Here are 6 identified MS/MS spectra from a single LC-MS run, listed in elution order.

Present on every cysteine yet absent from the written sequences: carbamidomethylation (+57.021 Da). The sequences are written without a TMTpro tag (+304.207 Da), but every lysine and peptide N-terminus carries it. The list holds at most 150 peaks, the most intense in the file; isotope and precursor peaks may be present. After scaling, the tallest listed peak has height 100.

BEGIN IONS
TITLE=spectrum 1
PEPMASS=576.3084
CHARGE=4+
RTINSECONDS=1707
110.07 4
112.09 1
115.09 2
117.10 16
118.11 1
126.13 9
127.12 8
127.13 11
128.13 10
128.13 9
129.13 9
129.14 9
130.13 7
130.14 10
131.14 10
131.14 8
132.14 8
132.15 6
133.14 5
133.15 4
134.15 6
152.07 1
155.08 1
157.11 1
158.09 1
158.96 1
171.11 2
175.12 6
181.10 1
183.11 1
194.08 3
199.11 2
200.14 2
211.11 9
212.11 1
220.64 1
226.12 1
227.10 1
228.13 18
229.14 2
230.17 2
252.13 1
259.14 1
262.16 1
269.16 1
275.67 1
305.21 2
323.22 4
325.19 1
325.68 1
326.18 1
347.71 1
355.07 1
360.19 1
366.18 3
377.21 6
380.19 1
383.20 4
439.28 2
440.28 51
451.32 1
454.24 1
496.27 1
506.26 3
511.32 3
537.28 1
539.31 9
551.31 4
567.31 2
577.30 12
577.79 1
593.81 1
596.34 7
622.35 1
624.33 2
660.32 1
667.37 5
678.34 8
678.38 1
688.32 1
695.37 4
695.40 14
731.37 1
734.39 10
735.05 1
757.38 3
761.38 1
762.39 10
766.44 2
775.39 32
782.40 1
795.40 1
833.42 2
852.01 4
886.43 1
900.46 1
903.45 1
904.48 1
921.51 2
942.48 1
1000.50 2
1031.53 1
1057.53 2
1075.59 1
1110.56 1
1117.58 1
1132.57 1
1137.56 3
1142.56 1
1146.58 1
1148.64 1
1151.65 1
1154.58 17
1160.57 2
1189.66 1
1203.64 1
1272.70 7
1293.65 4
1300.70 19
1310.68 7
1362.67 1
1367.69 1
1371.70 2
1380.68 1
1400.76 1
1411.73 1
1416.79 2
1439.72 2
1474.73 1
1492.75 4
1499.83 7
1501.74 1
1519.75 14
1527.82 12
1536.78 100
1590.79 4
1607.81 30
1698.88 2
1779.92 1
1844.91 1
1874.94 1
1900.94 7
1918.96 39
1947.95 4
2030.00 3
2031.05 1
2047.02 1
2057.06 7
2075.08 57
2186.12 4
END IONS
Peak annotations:
* 175.12 = y(1)
* 377.21 = y(3)
* 506.26 = y(4)
* 678.34 = y(6)
* 775.39 = y(7)
* 903.45 = y(8)
* 1000.50 = y(9)
* 1057.53 = y(10)
* 1154.58 = y(11)
* 1310.68 = y(12)
* 1439.72 = y(13)
* 1536.78 = y(14)
* 1607.81 = y(15)
* 695.40 = b(3)
* 766.44 = b(4)
* 1148.64 = b(7)
* 1527.82 = b(11)
* 157.11 = y(1)-H2O
* 158.09 = y(1)-NH3
* 259.14 = y(2)-NH3
* 360.19 = y(3)-NH3
* 660.32 = y(6)-H2O
* 757.38 = y(7)-H2O
* 886.43 = y(8)-NH3
* 1137.56 = y(11)-NH3
* 1293.65 = y(12)-NH3
* 1519.75 = y(14)-NH3
* 1590.79 = y(15)-NH3
* 795.40 = y(15)-H2O^2
* 678.38 = b(3)-NH3
* 1779.92 = b(14)-NH3
* 1499.83 = a(11)
* 155.08 = PG internal
* 171.11 = PT-CO internal
* 181.10 = PT-H2O internal
* 199.11 = PT internal
* 226.12 = PQ internal
* 227.10 = PE internal
* 252.13 = PGP internal
* 380.19 = PGPQ internal
* 383.20 = PER internal
* 454.24 = APER internal
* 537.28 = PERPG internal
* 112.09 = imm R-NH3
* 305.21 = whole tag
* 126.13 = reporter
* 127.12 = reporter
* 127.13 = reporter
* 128.13 = reporter
* 128.13 = reporter
* 129.13 = reporter
* 129.14 = reporter
* 130.13 = reporter
* 130.14 = reporter
* 131.14 = reporter
* 131.14 = reporter
* 132.14 = reporter
* 132.15 = reporter
* 133.14 = reporter
* 133.15 = reporter
* 134.15 = reporter
Peptide call: VQYAPERPGPQPTAETTR [99%]
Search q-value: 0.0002

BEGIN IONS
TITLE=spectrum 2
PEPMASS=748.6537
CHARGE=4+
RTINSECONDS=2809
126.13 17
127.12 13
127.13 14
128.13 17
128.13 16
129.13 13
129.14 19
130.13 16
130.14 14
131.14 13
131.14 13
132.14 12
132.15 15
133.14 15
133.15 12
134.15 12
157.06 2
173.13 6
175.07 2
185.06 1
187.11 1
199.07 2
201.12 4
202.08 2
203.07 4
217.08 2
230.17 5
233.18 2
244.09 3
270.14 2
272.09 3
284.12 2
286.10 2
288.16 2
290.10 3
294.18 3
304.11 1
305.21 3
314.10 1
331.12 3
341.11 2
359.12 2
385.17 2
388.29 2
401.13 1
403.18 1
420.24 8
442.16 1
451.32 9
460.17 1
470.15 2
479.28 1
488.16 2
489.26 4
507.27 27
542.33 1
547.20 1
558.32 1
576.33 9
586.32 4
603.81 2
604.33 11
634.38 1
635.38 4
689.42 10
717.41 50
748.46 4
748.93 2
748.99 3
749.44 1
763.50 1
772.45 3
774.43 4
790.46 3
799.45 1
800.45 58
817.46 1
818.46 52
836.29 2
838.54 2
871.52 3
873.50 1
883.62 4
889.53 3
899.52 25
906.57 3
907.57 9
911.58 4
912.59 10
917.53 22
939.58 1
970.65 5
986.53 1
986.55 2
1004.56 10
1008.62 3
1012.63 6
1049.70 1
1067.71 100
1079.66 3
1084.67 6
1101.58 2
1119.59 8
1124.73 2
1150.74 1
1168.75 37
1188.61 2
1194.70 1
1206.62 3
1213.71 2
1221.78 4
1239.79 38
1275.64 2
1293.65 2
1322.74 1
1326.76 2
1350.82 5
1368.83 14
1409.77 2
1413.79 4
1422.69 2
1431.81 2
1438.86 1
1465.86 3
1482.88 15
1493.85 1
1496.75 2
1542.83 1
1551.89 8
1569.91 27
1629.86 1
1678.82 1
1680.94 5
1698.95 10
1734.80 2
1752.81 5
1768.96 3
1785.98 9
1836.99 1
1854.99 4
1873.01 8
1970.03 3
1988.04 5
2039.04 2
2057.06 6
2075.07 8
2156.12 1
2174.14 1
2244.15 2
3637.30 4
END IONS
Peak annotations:
* 451.32 = y(1)
* 883.62 = y(2)
* 970.65 = y(3)
* 1067.71 = y(4)
* 1168.75 = y(5)
* 1239.79 = y(6)
* 1368.83 = y(7)
* 1482.88 = y(8)
* 1569.91 = y(9)
* 1698.95 = y(10)
* 1785.98 = y(11)
* 1873.01 = y(12)
* 1988.04 = y(13)
* 2075.07 = y(14)
* 2174.14 = y(15)
* 420.24 = b(1)
* 507.27 = b(2)
* 604.33 = b(3)
* 717.41 = b(4)
* 818.46 = b(5)
* 917.53 = b(6)
* 1004.56 = b(7)
* 1119.59 = b(8)
* 1206.62 = b(9)
* 1293.65 = b(10)
* 1422.69 = b(11)
* 1752.81 = b(14)
* 1049.70 = y(4)-H2O
* 1150.74 = y(5)-H2O
* 1221.78 = y(6)-H2O
* 1350.82 = y(7)-H2O
* 1465.86 = y(8)-NH3
* 1551.89 = y(9)-H2O
* 1680.94 = y(10)-H2O
* 1768.96 = y(11)-NH3
* 1854.99 = y(12)-H2O
* 1970.03 = y(13)-H2O
* 2057.06 = y(14)-H2O
* 2156.12 = y(15)-H2O
* 489.26 = b(2)-H2O
* 586.32 = b(3)-H2O
* 800.45 = b(5)-H2O
* 899.52 = b(6)-H2O
* 986.55 = b(7)-H2O
* 1101.58 = b(8)-H2O
* 1188.61 = b(9)-H2O
* 1275.64 = b(10)-H2O
* 1734.80 = b(14)-H2O
* 479.28 = a(2)
* 576.33 = a(3)
* 689.42 = a(4)
* 790.46 = a(5)
* 889.53 = a(6)
* 157.06 = SS-H2O internal
* 173.13 = TV-CO internal
* 175.07 = SS internal
* 185.06 = SD-H2O internal
* 187.11 = VS internal
* 199.07 = SE-H2O internal
* 201.12 = TV internal
* 202.08 = SN internal
* 203.07 = SD internal
* 217.08 = SE internal
* 244.09 = NE internal
* 270.14 = ATP internal
* 272.09 = SDS-H2O internal
* 286.10 = SSE-H2O internal
* 288.16 = TVS internal
* 290.10 = SDS internal
* 304.11 = SSE internal
* 331.12 = ESN internal
* 403.18 = TVSD internal
* 460.17 = ESNE internal
* 305.21 = whole tag
* 126.13 = reporter
* 127.12 = reporter
* 127.13 = reporter
* 128.13 = reporter
* 128.13 = reporter
* 129.13 = reporter
* 129.14 = reporter
* 130.13 = reporter
* 130.14 = reporter
* 131.14 = reporter
* 131.14 = reporter
* 132.14 = reporter
* 132.15 = reporter
* 133.14 = reporter
* 133.15 = reporter
* 134.15 = reporter
Peptide call: DSPITVSDSSESNEATPSKK [99%]
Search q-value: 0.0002

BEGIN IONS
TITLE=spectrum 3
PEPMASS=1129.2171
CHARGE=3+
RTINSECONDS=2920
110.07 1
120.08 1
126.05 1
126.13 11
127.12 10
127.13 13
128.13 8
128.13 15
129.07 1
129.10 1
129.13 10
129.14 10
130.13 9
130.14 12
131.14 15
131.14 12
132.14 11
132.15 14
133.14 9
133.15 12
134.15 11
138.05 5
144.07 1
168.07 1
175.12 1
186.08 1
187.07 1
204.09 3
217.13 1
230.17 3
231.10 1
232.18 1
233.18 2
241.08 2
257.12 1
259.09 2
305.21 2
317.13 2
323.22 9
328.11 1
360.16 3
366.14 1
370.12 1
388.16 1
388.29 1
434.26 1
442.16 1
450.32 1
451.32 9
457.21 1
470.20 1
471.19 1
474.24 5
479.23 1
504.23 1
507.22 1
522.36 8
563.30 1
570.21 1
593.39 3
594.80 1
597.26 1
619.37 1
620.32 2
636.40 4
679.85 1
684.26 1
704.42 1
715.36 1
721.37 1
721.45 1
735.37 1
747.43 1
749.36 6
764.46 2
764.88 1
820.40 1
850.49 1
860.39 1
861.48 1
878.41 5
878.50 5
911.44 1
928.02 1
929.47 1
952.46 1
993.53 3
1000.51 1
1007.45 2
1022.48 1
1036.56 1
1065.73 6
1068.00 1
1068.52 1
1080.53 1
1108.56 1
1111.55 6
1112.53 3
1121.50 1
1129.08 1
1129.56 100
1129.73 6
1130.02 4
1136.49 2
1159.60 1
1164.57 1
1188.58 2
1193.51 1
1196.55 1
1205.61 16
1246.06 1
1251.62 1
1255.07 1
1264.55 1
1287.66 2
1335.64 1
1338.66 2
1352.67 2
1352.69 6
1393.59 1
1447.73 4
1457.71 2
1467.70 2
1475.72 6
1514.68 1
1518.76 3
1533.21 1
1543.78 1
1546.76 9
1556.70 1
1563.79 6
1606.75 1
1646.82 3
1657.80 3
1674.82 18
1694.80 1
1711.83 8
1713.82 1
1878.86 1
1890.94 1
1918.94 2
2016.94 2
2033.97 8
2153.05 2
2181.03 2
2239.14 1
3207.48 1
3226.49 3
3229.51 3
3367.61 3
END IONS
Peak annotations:
* 451.32 = y(1)
* 522.36 = y(2)
* 636.40 = y(3)
* 764.46 = y(4)
* 878.50 = y(5)
* 993.53 = y(6)
* 1108.56 = y(7)
* 1205.61 = y(8)
* 1352.67 = y(9)
* 1467.70 = y(10)
* 1711.83 = y(12)
* 1068.00 = y(16)^2
* 1251.62 = b(10)
* 1338.66 = b(11)
* 1475.72 = b(12)
* 1546.76 = b(13)
* 1674.82 = b(14)
* 1918.94 = b(16)
* 2033.97 = b(17)
* 2181.03 = b(18)
* 619.37 = y(3)-NH3
* 747.43 = y(4)-NH3
* 861.48 = y(5)-NH3
* 1188.58 = y(8)-NH3
* 594.80 = y(8)-NH3^2
* 1335.64 = y(9)-NH3
* 1694.80 = y(12)-NH3
* 911.44 = y(13)-H2O^2
* 1457.71 = b(12)-H2O
* 764.88 = b(13)-H2O^2
* 1657.80 = b(14)-NH3
* 2016.94 = b(17)-NH3
* 1246.06 = b(21)-NH3^2
* 1447.73 = a(12)
* 1518.76 = a(13)
* 1646.82 = a(14)
* 1890.94 = a(16)
* 2153.05 = a(18)
* 129.07 = AG internal
* 257.12 = GQA internal
* 328.11 = PDD internal
* 360.16 = PFD internal
* 442.16 = PDDN internal
* 507.22 = PFDF internal
* 570.21 = PDDNQ internal
* 684.26 = PDDNQN internal
* 110.07 = imm H
* 120.08 = imm F
* 305.21 = whole tag
* 126.13 = reporter
* 127.12 = reporter
* 127.13 = reporter
* 128.13 = reporter
* 128.13 = reporter
* 129.13 = reporter
* 129.14 = reporter
* 130.13 = reporter
* 130.14 = reporter
* 131.14 = reporter
* 131.14 = reporter
* 132.14 = reporter
* 132.15 = reporter
* 133.14 = reporter
* 133.15 = reporter
* 134.15 = reporter
Peptide call: MGQAGSTISNSHAQPFDFPDDNQNAK [99%]
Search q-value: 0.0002

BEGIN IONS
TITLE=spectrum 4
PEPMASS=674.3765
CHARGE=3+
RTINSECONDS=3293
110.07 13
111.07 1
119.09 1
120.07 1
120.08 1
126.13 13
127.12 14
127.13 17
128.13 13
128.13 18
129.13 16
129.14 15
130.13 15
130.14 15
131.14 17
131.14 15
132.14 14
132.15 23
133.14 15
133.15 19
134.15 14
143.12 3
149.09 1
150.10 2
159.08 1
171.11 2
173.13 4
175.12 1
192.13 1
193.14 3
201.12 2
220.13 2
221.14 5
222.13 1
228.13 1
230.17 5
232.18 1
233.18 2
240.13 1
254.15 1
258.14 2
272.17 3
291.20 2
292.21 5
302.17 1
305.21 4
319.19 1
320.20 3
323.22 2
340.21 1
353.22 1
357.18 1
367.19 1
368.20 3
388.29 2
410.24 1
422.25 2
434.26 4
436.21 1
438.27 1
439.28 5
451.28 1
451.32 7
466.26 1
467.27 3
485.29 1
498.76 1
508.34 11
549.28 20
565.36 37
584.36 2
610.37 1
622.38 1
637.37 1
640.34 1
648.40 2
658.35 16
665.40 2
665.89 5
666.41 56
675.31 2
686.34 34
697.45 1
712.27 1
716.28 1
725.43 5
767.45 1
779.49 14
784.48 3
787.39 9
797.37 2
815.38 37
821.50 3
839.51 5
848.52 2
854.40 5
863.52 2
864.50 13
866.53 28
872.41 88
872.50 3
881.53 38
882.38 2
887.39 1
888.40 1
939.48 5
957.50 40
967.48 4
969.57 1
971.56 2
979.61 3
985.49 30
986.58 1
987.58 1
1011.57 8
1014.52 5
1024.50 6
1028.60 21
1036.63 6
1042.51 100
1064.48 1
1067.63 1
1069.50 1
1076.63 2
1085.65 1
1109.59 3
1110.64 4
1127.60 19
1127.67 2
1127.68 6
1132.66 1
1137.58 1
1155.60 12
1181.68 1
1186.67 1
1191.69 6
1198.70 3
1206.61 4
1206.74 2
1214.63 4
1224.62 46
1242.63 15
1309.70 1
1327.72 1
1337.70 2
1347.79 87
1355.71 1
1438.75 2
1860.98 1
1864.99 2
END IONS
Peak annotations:
* 451.32 = y(1)
* 508.34 = y(2)
* 565.36 = y(3)
* 666.41 = y(4)
* 779.49 = y(5)
* 866.53 = y(6)
* 979.61 = y(7)
* 1036.63 = y(8)
* 1206.74 = y(10)
* 434.26 = b(1)
* 549.28 = b(2)
* 686.34 = b(3)
* 815.38 = b(4)
* 872.41 = b(5)
* 985.49 = b(6)
* 1042.51 = b(7)
* 1155.60 = b(8)
* 1242.63 = b(9)
* 1355.71 = b(10)
* 648.40 = y(4)-H2O
* 848.52 = y(6)-H2O
* 797.37 = b(4)-H2O
* 854.40 = b(5)-H2O
* 967.48 = b(6)-H2O
* 1024.50 = b(7)-H2O
* 1137.58 = b(8)-H2O
* 1224.62 = b(9)-H2O
* 1337.70 = b(10)-H2O
* 1438.75 = b(11)-H2O
* 658.35 = a(3)
* 787.39 = a(4)
* 957.50 = a(6)
* 1014.52 = a(7)
* 1127.60 = a(8)
* 1214.63 = a(9)
* 1327.72 = a(10)
* 143.12 = GL-CO internal
* 159.08 = TG internal
* 171.11 = GL internal
* 173.13 = IS-CO internal
* 201.12 = IS internal
* 228.13 = GLG internal
* 240.13 = GIS-H2O internal
* 258.14 = GIS internal
* 302.17 = SIT internal
* 357.18 = EGLG internal
* 110.07 = imm H
* 305.21 = whole tag
* 126.13 = reporter
* 127.12 = reporter
* 127.13 = reporter
* 128.13 = reporter
* 128.13 = reporter
* 129.13 = reporter
* 129.14 = reporter
* 130.13 = reporter
* 130.14 = reporter
* 131.14 = reporter
* 131.14 = reporter
* 132.14 = reporter
* 132.15 = reporter
* 133.14 = reporter
* 133.15 = reporter
* 134.15 = reporter
* 111.07 = imm H 13C
Peptide call: EDHEGLGISITGGK [99%]
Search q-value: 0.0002

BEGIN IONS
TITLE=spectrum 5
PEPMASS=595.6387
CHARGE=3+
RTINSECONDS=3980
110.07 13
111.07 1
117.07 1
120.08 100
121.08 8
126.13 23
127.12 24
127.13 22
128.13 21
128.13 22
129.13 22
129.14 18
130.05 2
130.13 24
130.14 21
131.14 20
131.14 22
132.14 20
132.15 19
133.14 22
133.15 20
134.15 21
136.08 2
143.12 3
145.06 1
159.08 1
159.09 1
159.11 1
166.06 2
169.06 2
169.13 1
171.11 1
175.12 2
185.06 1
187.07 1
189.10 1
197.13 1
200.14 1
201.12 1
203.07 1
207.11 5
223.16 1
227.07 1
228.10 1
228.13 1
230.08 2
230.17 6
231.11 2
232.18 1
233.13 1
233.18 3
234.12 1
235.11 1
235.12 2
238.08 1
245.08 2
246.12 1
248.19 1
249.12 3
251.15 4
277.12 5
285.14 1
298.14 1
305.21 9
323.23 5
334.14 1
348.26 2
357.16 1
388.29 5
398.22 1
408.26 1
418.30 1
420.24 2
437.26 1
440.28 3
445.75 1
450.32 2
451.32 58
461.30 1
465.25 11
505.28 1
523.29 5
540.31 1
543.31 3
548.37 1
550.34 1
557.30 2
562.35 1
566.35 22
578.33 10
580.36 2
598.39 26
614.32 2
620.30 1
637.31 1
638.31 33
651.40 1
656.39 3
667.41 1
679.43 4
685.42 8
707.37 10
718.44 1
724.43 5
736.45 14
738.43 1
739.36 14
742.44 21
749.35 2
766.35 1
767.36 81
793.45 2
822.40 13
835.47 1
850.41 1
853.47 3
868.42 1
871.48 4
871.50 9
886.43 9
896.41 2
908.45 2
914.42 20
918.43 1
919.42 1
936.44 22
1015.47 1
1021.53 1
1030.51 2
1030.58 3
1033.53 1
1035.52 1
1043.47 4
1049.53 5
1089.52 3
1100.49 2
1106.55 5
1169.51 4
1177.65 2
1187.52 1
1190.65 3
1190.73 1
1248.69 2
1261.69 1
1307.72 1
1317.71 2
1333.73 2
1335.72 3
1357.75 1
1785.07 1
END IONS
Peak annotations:
* 451.32 = y(1)
* 598.39 = y(2)
* 685.42 = y(3)
* 742.44 = y(4)
* 871.48 = y(5)
* 523.29 = b(2)
* 638.31 = b(3)
* 767.36 = b(4)
* 914.42 = b(5)
* 1043.47 = b(6)
* 1100.49 = b(7)
* 1187.52 = b(8)
* 667.41 = y(3)-H2O
* 724.43 = y(4)-H2O
* 853.47 = y(5)-H2O
* 505.28 = b(2)-H2O
* 620.30 = b(3)-H2O
* 749.35 = b(4)-H2O
* 896.41 = b(5)-H2O
* 1169.51 = b(8)-H2O
* 408.26 = a(1)
* 739.36 = a(4)
* 886.43 = a(5)
* 1015.47 = a(6)
* 117.07 = GS-CO internal
* 145.06 = GS internal
* 159.08 = EG-CO internal
* 169.06 = EG-H2O internal
* 185.06 = SD-H2O internal
* 187.07 = EG internal
* 203.07 = SD internal
* 207.11 = SF-CO internal
* 227.07 = DE-H2O internal
* 235.11 = SF internal
* 245.08 = DE internal
* 249.12 = EF-CO internal
* 277.12 = EF internal
* 334.14 = FEG internal
* 120.08 = imm F
* 305.21 = whole tag
* 126.13 = reporter
* 127.12 = reporter
* 127.13 = reporter
* 128.13 = reporter
* 128.13 = reporter
* 129.13 = reporter
* 129.14 = reporter
* 130.13 = reporter
* 130.14 = reporter
* 131.14 = reporter
* 131.14 = reporter
* 132.14 = reporter
* 132.15 = reporter
* 133.14 = reporter
* 133.15 = reporter
* 134.15 = reporter
* 121.08 = imm F 13C
Peptide call: MSDEFEGSFK [99%]
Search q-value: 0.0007

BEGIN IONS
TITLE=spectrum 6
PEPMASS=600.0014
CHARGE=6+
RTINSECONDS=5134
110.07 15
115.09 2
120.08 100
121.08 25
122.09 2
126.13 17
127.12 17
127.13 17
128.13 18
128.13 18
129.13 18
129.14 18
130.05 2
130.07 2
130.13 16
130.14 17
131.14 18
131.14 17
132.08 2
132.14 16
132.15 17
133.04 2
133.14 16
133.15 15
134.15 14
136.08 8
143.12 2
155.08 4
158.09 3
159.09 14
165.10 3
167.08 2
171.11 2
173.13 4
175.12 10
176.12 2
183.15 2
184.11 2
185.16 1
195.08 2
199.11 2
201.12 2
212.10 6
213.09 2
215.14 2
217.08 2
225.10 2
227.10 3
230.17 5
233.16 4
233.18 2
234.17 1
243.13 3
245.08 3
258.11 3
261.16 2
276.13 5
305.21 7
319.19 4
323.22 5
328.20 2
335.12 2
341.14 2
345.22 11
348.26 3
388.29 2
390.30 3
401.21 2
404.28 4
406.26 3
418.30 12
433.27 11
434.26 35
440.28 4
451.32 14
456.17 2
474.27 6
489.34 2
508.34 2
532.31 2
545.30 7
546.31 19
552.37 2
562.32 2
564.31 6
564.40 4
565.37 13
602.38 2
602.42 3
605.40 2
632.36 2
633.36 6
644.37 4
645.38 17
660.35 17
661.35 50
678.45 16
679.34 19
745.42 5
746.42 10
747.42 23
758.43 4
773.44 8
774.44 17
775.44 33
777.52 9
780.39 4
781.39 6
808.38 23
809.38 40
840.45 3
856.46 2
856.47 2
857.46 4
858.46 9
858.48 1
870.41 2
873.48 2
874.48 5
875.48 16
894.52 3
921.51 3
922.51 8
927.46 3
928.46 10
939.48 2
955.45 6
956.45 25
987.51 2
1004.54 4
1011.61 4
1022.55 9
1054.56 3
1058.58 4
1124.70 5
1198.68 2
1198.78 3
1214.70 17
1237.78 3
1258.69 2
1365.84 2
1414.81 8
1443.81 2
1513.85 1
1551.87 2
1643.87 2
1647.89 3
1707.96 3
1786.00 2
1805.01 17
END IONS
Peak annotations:
* 175.12 = y(1)
* 401.21 = y(3)
* 1214.70 = y(7)
* 1414.81 = y(9)
* 1551.87 = y(10)
* 1707.96 = y(12)
* 1805.01 = y(13)
* 418.30 = b(1)
* 565.37 = b(2)
* 678.45 = b(3)
* 777.52 = b(4)
* 158.09 = y(1)-NH3
* 390.30 = a(1)
* 341.14 = PNE internal
* 456.17 = PNED internal
* 110.07 = imm H
* 120.08 = imm F
* 159.09 = imm W
* 305.21 = whole tag
* 126.13 = reporter
* 127.12 = reporter
* 127.13 = reporter
* 128.13 = reporter
* 128.13 = reporter
* 129.13 = reporter
* 129.14 = reporter
* 130.13 = reporter
* 130.14 = reporter
* 131.14 = reporter
* 131.14 = reporter
* 132.14 = reporter
* 132.15 = reporter
* 133.14 = reporter
* 133.15 = reporter
* 134.15 = reporter
* 121.08 = imm F 13C
* 122.09 = imm F 13C2
* 176.12 = y(1) 13C
Peptide call: IFLVLGTPNEDTWPGVHSLPHFKPER [90%]
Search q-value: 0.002

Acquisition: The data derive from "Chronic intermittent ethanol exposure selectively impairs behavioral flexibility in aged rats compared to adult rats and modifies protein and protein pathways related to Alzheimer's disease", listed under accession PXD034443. Biological source: Rattus norvegicus. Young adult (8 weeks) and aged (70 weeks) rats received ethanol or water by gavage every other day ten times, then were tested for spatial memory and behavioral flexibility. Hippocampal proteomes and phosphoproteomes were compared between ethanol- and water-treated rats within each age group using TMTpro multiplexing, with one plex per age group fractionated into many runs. Recorded for this sample: material: hippocampus; time: young adult (8 weeks old at start); tmt mix: ethanol gavage and water gavage rats; fraction: 21. The digestion used trypsin. The data come from Q Exactive HF.